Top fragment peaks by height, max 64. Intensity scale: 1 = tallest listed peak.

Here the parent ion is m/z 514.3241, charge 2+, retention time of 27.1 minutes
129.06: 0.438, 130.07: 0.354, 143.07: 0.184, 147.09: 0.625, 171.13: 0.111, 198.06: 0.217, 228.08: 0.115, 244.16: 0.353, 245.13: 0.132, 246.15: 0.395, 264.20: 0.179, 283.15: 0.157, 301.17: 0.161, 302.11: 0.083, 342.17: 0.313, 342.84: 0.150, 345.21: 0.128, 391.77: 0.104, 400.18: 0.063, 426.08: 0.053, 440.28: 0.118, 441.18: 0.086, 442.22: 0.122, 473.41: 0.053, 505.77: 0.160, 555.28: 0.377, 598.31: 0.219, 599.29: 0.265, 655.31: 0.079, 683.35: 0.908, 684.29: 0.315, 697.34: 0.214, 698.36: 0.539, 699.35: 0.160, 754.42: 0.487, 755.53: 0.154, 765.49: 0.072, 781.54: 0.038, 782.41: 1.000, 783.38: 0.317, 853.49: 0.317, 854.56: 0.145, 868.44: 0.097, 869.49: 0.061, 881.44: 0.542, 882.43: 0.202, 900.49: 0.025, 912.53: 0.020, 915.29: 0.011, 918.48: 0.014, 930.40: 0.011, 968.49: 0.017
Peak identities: 782.41 is b6, 683.35 is b5, 147.09 is y1, 881.44 is b7, 129.06 is a1 or y1-H2O, 246.15 is y2, 555.28 is b4, 783.38 is b6 isotope, 684.29 is b5 isotope, 342.17 is b5^2+, 882.43 is b7 isotope, 345.21 is y3, 442.22 is b3, 228.08 is a2 or y2-H2O, 391.77 is b6^2+, 655.31 is a5, 765.49 is b6-NH3, 473.41 is y4
Leading candidate: RVWIQVVK (0.95)
Modified residues: none | Molecular formula: C49H82N14O10 | Calculated monoisotopic mass: 1026.6338 Da | Precursor error: -0.2 ppm | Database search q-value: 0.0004 | Precursor neutral mass: 1026.634 Da | Residues the ladder does not order: R1-W3

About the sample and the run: Digest: trypsin. Acquisition details: instrument Orbitrap Fusion, fragmentation HCD. MS2 resolution: low (0.5 m/z tolerance).